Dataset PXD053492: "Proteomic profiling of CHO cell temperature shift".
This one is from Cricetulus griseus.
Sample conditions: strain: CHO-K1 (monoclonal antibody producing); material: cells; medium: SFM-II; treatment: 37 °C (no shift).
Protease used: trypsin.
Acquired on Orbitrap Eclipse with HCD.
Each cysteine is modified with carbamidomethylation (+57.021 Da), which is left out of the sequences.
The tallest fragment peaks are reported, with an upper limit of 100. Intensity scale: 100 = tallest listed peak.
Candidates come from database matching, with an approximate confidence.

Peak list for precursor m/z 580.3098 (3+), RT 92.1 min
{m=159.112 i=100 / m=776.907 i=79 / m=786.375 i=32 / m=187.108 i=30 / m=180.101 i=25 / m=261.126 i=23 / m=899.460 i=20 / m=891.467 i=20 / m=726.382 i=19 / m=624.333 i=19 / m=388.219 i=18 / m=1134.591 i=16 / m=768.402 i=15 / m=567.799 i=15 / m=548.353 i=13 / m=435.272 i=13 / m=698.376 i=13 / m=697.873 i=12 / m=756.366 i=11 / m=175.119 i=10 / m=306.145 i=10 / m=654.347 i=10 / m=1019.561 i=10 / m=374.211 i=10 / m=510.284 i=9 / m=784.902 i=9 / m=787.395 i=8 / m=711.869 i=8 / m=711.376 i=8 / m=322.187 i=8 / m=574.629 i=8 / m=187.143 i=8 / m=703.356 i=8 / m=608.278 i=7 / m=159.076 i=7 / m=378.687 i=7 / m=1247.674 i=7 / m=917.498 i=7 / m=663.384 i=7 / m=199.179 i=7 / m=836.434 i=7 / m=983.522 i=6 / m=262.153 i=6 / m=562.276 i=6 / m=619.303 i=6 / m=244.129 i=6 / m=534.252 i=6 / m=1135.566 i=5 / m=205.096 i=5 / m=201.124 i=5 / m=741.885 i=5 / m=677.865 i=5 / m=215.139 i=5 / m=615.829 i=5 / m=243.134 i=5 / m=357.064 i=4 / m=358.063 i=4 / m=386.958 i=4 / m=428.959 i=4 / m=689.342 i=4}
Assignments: {"y1": 175.119, "y2": 322.187, "y3": 435.272, "y4": 548.353, "y5": 663.384, "y7": 891.467, "y8": 1019.561, "y8^2+": 510.284, "y9": 1134.591, "y9^2+": 567.799, "y10": 1247.674, "y11^2+": 697.873, "y12^2+": 726.382, "y13^2+": 776.907, "b2": 187.108, "y10-NH3^2+": 615.829, "y13-NH3^2+": 768.402, "a2": 159.112, "prec-NH3^3+": 574.629, "int(TG)": 159.076, "int(VT)": 201.124, "int(GF)": 205.096, "int(DK)": 244.129, "int(TGF)": 306.145, "y11^2+ M+1": 698.376}
Proposed sequence: SVTGFLDKNNDLLFR
Conf.: 99%
Modifications: none; Chemical formula: C78H123N21O24; Calculated mass: 1737.9050 Da; Mass error: +1.5 ppm; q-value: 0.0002; Taxon: Cricetulus griseus; Measured neutral mass: 1737.908 Da; Specificity: one end was not made by the enzyme; Order not fixed by the main ion series: S1-V2